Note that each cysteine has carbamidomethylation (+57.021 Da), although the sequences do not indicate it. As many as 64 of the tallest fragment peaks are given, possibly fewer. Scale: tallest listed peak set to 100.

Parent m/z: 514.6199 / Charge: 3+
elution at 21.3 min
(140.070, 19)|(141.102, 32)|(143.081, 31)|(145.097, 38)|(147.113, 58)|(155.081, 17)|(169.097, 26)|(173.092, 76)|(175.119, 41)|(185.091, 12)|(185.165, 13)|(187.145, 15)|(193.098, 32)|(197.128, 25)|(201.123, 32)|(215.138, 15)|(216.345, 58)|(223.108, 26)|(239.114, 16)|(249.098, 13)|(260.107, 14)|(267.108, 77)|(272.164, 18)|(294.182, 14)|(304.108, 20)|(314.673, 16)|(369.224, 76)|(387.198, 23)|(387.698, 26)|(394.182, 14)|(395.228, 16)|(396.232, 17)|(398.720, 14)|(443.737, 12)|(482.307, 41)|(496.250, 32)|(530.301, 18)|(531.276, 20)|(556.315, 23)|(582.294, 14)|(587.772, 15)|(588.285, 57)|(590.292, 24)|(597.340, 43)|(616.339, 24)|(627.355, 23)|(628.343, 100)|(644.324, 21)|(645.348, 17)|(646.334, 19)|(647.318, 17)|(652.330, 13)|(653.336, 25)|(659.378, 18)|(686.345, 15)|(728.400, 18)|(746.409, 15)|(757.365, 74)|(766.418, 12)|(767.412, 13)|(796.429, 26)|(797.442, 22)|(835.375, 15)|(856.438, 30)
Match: TPHPVLTPAPANQAK, about even, 60%
Ion assignments:
- y1+, 147.113
- y2-NH3+, 201.123
- y6++, 314.673
- y8++, 398.720
- b6-H2O+, 627.355
- y6+, 628.343
- b7-H2O+, 728.400
- b7+, 746.409
- y8+, 796.429
Apparently also in the isolation window: TAVCDIPPR/2 at m/z 514.76, with b2+ 173.092, y1+ 175.119, y3+ 369.224, y4+ 482.307, y6+ 757.365, y7+ 856.438

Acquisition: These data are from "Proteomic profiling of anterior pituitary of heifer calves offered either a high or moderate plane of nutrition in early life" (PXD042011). This one is from Bos taurus. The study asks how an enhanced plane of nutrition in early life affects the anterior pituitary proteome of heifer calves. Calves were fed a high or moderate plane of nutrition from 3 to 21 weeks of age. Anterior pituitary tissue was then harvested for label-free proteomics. Frozen pituitary tissue was bead-homogenised and the protein extracted, then digested with the PreOmics iST kit. Label-free LC-MS/MS used an M-Class UPLC coupled to a Q Exactive HF-X in random order. Proteins were quantified with MaxQuant. Experimental condition: material: anterior pituitary; time: 21 weeks of age. Proteins were proteolysed with trypsin. Fragmented using HCD.